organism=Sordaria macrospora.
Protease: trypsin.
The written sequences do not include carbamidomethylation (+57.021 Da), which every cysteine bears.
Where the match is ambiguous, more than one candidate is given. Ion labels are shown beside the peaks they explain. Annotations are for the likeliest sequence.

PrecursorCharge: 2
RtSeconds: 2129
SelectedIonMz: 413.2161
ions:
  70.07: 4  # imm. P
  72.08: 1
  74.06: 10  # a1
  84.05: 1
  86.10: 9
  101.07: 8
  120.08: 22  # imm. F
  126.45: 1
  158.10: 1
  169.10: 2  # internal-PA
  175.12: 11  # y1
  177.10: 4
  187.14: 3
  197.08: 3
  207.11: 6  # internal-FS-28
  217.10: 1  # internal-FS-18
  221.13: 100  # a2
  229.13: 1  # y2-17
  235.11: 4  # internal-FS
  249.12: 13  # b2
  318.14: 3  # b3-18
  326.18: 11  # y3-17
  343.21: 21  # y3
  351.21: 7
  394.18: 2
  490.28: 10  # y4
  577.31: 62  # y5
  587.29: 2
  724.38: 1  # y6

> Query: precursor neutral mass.
First m/z − 1.00728, then × 2: 824.418 Da.

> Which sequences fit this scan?
1. TFSFPAR (confident)

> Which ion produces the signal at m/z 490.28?
The peak at m/z 490.28 is y4: the last 4 residues (FPAR), charge 1+.

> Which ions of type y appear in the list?
y1, y3, y4, y5 and y6.

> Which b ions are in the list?
b2.